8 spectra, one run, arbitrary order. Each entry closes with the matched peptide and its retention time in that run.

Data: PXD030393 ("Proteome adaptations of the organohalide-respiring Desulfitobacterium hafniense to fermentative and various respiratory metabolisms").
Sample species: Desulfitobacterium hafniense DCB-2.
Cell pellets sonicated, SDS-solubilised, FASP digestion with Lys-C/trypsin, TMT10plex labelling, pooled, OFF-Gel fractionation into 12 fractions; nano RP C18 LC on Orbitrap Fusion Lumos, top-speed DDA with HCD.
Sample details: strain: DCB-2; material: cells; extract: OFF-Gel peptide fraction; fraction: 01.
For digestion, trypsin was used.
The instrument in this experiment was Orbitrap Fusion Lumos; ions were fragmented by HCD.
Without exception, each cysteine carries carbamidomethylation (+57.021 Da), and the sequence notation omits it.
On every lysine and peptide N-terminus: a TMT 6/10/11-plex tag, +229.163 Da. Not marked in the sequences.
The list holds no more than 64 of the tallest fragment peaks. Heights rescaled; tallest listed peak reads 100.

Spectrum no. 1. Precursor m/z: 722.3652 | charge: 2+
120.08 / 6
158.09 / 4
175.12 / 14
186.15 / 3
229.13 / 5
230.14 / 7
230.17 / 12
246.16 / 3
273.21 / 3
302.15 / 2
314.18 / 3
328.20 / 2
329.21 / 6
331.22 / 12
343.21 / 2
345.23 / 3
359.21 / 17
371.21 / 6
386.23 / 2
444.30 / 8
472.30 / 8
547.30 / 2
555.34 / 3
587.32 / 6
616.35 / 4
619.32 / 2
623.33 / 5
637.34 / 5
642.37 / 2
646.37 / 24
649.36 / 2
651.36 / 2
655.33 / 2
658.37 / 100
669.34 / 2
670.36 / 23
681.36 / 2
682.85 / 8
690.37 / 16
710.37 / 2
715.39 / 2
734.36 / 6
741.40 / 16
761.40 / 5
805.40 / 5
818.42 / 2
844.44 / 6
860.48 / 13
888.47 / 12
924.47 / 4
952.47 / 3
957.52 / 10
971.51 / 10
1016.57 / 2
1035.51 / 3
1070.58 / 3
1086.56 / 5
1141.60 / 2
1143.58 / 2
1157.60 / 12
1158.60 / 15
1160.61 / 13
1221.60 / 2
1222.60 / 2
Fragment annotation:
  120.08 immonium F
  158.09 y1-NH3
  175.12 y1
  229.13 y2-NH3
  230.17 intact tag
  246.16 y2
  328.20 y3-NH3
  331.22 a1
  345.23 y3
  359.21 b1
  444.30 a2
  472.30 b2
  555.34 b3-CH4SO
  646.37 y6-CH4SO
  670.36 b4-CH4SO
  690.37 parent-CH4SO++
  710.37 y6
  734.36 b4
  741.40 b5-CH4SO
  761.40 y7-CH4SO
  805.40 b5
  888.47 b6-CH4SO
  924.47 a6
  952.47 b6
  1035.51 b7-CH4SO
Putative peptide: ELM(ox)DAFM(ox)VAR
Posterior probability: 99%
tR = 82.5 min

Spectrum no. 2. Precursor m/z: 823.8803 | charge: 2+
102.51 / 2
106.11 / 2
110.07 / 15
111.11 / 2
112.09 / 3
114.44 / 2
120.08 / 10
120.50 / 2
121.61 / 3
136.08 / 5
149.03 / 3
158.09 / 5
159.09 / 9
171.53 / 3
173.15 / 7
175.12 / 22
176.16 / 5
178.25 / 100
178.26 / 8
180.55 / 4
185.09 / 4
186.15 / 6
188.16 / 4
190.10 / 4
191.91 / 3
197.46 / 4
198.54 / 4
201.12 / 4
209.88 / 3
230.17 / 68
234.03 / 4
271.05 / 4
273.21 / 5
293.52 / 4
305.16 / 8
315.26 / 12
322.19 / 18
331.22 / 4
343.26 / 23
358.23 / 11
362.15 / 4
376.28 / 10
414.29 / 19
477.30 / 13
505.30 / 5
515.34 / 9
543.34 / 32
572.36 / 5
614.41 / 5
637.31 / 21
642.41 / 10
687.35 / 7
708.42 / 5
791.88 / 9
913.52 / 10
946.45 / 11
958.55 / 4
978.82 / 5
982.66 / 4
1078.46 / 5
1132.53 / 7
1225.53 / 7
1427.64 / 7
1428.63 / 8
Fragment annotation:
  112.09 immonium R-NH3
  120.08 immonium F
  158.09 y1-NH3
  159.09 immonium W
  175.12 y1
  230.17 intact tag
  305.16 y2-NH3
  322.19 y2
  358.23 b1
  477.30 a2
  505.30 b2
  637.31 y4
  791.88 parent-CH4SO++
  946.45 b6-CH4SO
  1078.46 y8-CH4SO
  1132.53 b7-CH4SO
  1225.53 y9-CH4SO
Putative peptide: QFM(ox)ENDWEFR
Posterior probability: 99%
tR = 85.5 min

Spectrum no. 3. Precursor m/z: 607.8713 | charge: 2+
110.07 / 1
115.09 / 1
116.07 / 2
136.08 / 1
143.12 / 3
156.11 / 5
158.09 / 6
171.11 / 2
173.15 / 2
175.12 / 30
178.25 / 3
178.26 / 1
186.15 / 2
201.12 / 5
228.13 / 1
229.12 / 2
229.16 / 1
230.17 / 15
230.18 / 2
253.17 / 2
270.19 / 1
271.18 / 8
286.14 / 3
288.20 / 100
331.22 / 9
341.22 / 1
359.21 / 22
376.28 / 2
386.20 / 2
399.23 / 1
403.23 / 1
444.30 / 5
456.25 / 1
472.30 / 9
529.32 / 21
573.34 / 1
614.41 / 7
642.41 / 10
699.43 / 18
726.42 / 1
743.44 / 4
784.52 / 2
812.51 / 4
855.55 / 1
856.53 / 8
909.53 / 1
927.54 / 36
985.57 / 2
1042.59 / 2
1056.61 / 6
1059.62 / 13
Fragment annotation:
  143.12 internal IG-CO
  158.09 y1-NH3
  171.11 internal IG
  175.12 y1
  201.12 internal ID-CO
  228.13 internal GIG
  229.12 internal ID
  230.17 intact tag
  270.19 y2-H2O
  271.18 y2-NH3
  286.14 internal GID
  288.20 y2
  331.22 a1
  341.22 internal IGIG
  359.21 b1
  386.20 y3-NH3
  399.23 internal IGID
  403.23 y3
  444.30 a2
  472.30 b2
  529.32 b3
  573.34 y5
  614.41 a4
  642.41 b4
  699.43 b5
  726.42 y7-NH3
  743.44 y7
  784.52 a6
  812.51 b6
  856.53 y8
  909.53 b7-H2O
  927.54 b7
Putative peptide: EIGIGIDIR
Posterior probability: 99%
tR = 92.2 min

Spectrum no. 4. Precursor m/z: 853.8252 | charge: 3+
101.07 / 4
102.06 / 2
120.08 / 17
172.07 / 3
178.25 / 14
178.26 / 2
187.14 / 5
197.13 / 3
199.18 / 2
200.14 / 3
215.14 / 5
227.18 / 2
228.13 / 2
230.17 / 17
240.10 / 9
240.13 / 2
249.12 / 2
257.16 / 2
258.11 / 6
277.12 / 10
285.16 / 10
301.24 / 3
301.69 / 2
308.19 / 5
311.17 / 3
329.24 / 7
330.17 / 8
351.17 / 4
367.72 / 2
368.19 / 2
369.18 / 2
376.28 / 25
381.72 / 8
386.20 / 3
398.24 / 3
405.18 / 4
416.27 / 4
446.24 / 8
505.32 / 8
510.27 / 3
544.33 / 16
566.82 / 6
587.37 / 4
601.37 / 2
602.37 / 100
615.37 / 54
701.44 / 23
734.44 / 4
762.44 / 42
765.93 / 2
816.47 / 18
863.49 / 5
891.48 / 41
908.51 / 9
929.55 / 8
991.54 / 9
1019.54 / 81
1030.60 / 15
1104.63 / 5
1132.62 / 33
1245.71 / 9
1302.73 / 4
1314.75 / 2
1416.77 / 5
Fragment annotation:
  101.07 immonium Q
  102.06 immonium E
  120.08 immonium F
  172.07 internal GN
  187.14 internal IT-CO
  197.13 internal VP
  199.18 internal II-CO
  200.14 internal NI-CO
  215.14 internal IT
  227.18 internal II
  228.13 internal NI
  230.17 intact tag
  240.10 internal EQ-H2O
  249.12 internal FE-CO
  258.11 internal EQ
  277.12 internal FE
  285.16 internal IGN
  301.24 a1
  301.69 y3++
  329.24 b1
  330.17 internal TLD
  376.28 y1
  386.20 internal GNIT
  398.24 internal IIGN
  405.18 internal FEQ
  416.27 b2
  505.32 y2
  544.33 b3
  587.37 a4
  602.37 y3
  615.37 b4
  701.44 y4
  734.44 a5
  762.44 b5
  816.47 y5
  863.49 a6
  891.48 b6
  929.55 y6
  991.54 a7
  1019.54 b7
  1030.60 y7
  1104.63 a8
  1132.62 b8
  1245.71 b9
  1302.73 b10
  1314.75 y10
  1416.77 b11
Putative peptide: VSQAFEQIIGNITLDVPEK
Posterior probability: 99%
tR = 125.7 min

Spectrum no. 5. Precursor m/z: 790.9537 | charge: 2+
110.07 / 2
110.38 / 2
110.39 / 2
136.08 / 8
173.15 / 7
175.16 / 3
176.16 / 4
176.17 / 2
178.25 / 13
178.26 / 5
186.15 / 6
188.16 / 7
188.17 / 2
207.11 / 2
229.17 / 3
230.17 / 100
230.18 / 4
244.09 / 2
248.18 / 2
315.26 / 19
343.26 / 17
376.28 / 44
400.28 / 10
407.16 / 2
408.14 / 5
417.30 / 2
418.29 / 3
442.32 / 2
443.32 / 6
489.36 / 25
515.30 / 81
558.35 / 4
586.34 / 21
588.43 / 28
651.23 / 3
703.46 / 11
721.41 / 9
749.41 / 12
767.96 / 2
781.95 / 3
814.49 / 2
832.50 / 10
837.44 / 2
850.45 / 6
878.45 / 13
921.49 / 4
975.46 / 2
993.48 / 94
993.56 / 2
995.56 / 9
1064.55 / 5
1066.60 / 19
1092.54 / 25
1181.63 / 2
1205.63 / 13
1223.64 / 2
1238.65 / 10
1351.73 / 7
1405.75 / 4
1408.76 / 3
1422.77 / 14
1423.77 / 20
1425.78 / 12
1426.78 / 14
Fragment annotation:
  136.08 immonium Y
  230.17 intact tag
  244.09 internal GDA
  315.26 a1
  343.26 b1
  376.28 y1
  400.28 b2
  407.16 internal GDAY
  408.14 internal YED
  489.36 y2
  515.30 b3
  558.35 a4
  586.34 b4
  588.43 y3
  703.46 y4
  721.41 a5
  749.41 b5
  781.95 parent-H2O++
  814.49 y5-H2O
  832.50 y5
  850.45 a6
  878.45 b6
  975.46 b7-H2O
  993.48 b7
  995.56 y6
  1064.55 a8
  1066.60 y7
  1092.54 b8
  1181.63 y8
  1205.63 b9
  1238.65 y9
Putative peptide: LGDAYEDVIK
Posterior probability: 99%
tR = 91.3 min

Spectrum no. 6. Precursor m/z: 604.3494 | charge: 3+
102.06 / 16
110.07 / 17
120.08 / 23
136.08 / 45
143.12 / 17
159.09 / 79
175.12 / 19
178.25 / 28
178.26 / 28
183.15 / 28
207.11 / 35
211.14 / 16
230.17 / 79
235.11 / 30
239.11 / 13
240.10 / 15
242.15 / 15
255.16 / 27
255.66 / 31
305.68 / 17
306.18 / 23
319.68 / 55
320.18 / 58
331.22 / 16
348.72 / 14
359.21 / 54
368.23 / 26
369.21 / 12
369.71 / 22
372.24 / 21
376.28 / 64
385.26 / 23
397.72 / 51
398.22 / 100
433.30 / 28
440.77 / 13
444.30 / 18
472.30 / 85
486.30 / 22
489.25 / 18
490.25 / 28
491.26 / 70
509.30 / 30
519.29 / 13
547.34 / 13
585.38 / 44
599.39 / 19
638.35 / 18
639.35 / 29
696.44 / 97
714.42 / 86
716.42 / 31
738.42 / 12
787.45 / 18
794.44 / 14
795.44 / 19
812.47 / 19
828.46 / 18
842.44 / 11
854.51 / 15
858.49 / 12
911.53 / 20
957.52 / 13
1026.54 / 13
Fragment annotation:
  102.06 immonium E
  159.09 immonium W
  175.12 y1
  230.17 intact tag
  331.22 a1
  348.72 y6++
  359.21 b1
  368.23 y3-NH3
  369.21 internal SAPL
  385.26 y3
  444.30 a2
  472.30 b2
  486.30 y4
  585.38 b3
  599.39 y5
  696.44 y6
  714.42 b4
  854.51 y8
  911.53 y9
  957.52 b6
  1026.54 b7-H2O
Putative peptide: EILEWGSAPLTPLR
Posterior probability: 99%
tR = 111.1 min

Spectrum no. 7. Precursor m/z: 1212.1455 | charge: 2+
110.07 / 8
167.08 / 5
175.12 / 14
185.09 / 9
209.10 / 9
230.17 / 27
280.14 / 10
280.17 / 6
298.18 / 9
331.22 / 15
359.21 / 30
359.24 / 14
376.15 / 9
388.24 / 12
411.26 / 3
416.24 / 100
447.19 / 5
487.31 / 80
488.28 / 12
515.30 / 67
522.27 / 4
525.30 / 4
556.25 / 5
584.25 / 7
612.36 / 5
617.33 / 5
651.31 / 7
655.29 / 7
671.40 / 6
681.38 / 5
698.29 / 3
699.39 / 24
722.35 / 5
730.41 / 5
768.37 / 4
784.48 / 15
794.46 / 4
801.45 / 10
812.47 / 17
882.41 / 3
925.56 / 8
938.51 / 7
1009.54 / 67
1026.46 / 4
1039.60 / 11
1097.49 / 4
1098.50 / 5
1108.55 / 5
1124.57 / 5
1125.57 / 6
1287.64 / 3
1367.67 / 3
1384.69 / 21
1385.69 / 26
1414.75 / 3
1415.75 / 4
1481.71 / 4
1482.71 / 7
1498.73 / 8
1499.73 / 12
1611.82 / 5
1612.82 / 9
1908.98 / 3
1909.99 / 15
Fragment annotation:
  110.07 immonium H
  167.08 internal PS-H2O
  175.12 y1
  185.09 internal PS
  209.10 internal AH
  230.17 intact tag
  280.14 internal AHA
  280.17 internal PSI-H2O
  298.18 internal PSI
  331.22 a1
  359.21 b1
  359.24 y3
  376.15 internal PYD
  388.24 a2
  411.26 internal PSII
  416.24 b2
  447.19 internal PYDA
  487.31 a3
  488.28 y4
  515.30 b3
  525.30 internal PSIIN
  584.25 internal PYDAH
  612.36 b4
  617.33 y5
  655.29 internal PYDAHA
  671.40 a5
  681.38 b5-H2O
  699.39 b5
  730.41 y6
  784.48 a6
  794.46 b6-H2O
  801.45 y7
  812.47 b6
  925.56 b7
  938.51 y8
  1009.54 y9
  1039.60 b8
  1124.57 y10
  1125.57 y10 13C
  1287.64 y11
  1367.67 y12-NH3
  1384.69 y12
  1385.69 y12 13C
  1414.75 b11
  1415.75 b11 13C
  1481.71 y13-NH3
  1482.71 y13-NH3 13C
  1498.73 y13
  1499.73 y13 13C
  1611.82 y14
  1908.98 y17
Putative peptide: EGVPSIINPYDAHALEEAIR
Posterior probability: 99%
tR = 104.9 min

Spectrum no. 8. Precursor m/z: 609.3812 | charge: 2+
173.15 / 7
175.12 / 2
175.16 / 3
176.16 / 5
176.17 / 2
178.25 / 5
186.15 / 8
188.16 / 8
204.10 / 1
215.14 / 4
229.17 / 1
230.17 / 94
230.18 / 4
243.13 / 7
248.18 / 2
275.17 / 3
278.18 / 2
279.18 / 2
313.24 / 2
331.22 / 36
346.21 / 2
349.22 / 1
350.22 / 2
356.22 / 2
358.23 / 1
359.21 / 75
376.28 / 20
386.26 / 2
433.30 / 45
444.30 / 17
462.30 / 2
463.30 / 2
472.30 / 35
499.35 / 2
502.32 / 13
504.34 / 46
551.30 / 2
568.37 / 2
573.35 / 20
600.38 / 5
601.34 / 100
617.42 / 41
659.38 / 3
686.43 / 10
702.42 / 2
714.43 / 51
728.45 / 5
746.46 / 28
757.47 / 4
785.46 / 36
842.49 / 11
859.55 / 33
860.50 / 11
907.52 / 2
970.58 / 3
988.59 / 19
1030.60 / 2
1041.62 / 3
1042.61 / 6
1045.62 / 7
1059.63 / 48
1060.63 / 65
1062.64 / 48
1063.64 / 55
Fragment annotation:
  215.14 internal LE-CO
  230.17 intact tag
  243.13 internal LE
  331.22 a1
  356.22 internal LEL
  359.21 b1
  376.28 y1
  433.30 y2
  444.30 a2
  472.30 b2
  504.34 y3
  573.35 a3
  600.38 parent-H2O++
  601.34 b3
  617.42 y4
  686.43 a4
  714.43 b4
  728.45 y5-H2O
  746.46 y5
  757.47 a5
  785.46 b5
  842.49 b6
  859.55 y6
Putative peptide: ELELAGK
Posterior probability: 99%
tR = 78.2 min